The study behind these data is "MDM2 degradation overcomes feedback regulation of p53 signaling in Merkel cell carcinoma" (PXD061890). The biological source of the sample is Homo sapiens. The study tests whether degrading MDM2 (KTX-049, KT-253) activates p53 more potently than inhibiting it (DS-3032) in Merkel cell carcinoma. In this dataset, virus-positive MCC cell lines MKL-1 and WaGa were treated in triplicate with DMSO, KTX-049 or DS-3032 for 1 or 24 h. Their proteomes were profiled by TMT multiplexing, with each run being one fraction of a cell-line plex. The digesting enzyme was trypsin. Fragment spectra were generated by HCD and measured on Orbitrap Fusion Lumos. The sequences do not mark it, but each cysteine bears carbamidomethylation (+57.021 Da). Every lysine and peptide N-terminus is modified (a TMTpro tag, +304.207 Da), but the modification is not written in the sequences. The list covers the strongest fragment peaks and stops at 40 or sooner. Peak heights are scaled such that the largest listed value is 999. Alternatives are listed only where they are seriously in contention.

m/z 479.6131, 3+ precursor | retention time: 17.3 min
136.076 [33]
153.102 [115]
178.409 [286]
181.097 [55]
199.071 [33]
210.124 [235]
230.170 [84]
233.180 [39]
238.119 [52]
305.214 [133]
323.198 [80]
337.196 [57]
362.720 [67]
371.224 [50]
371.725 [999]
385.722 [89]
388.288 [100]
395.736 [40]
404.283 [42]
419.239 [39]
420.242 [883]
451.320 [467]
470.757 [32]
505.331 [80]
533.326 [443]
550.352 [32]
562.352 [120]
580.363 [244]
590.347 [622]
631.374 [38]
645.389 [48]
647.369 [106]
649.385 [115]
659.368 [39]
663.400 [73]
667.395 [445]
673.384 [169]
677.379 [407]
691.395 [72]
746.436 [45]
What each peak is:
y1 451.320
y2 580.363
y3 667.395
b1 420.242
b2 533.326
b3 590.347
b4 673.384
y3-H2O 649.385
y4-H2O 746.436
a2 505.331
a3 562.352
a4 645.389
int T(-18.01)P-CO 153.102
int T(-18.01)P 181.097
int GT(-18.01)P 238.119
intact tag 305.214
Ranking:
1. DLGT(-18.01)PSEK (confidence 0.65)
2. DLGTPS(-18.01)EK (confidence 0.20)
3. another sequence or form (confidence 0.15)
Measured neutral mass: 1435.817 Da